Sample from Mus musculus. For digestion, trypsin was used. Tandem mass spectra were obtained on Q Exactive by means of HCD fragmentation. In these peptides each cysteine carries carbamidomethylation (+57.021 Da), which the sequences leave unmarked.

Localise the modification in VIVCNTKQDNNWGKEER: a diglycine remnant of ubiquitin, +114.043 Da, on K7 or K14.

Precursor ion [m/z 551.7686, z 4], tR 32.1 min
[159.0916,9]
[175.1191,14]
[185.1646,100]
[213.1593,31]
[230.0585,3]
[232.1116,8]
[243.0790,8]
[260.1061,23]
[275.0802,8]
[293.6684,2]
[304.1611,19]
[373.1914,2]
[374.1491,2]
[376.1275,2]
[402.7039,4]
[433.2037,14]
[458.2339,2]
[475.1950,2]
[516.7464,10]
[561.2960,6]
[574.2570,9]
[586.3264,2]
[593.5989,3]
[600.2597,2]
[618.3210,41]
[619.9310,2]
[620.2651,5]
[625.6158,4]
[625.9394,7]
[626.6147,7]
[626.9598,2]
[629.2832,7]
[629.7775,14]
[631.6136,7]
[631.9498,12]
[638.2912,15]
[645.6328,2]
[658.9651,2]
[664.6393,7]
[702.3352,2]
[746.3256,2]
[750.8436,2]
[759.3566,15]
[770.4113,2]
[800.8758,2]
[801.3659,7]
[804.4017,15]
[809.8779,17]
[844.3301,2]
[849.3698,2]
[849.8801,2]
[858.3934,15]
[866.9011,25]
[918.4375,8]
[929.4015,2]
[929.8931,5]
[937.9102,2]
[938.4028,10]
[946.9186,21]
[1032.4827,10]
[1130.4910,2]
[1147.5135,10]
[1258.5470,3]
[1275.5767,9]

Judged by y5 at 618.3210, y10(2+) at 638.2912 and y6 at 804.4017, the fit is to K7 and not to K14. K7 is the site: VIVCNTK(gg)QDNNWGKEER.

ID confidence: confident
Peaks accounted for: 175.12 [y1] | 304.16 [y2] | 433.20 [y3] | 561.30 [y4] | 618.32 [y5] | 804.40 [y6] | 402.70 [y6(2+)] | 918.44 [y7] | 1032.48 [y8] | 516.75 [y8(2+)] | 1147.51 [y9] | 574.26 [y9(2+)] | 1275.58 [y10] | 638.29 [y10(2+)] | 759.36 [y11(2+)] | 809.88 [y12(2+)] | 866.90 [y13(2+)] | 946.92 [y14(2+)] | 631.61 [y14(3+)] | 664.64 [y15(3+)] | 702.34 [y16(3+)] | 213.16 [b2] | 1130.49 [y9-17] | 1258.55 [y10-17] | 629.28 [y10-18(2+)] | 629.78 [y10-17(2+)] | 750.84 [y11-17(2+)] | 800.88 [y12-18(2+)] | 801.37 [y12-17(2+)] | 858.39 [y13-17(2+)] | 937.91 [y14-18(2+)] | 938.40 [y14-17(2+)] | 185.16 [a2] | 232.11 [internal-VC-28] | 260.11 [internal-VC] | 275.08 [internal-CN] | 373.19 [internal-IVC] | 374.15 [internal-VCN] | 376.13 [internal-CNT] | 458.23 [internal-NTK(gg)] | 475.20 [internal-VCNT] | 159.09 [immonium W] | 631.95 [y14(3+) M+1]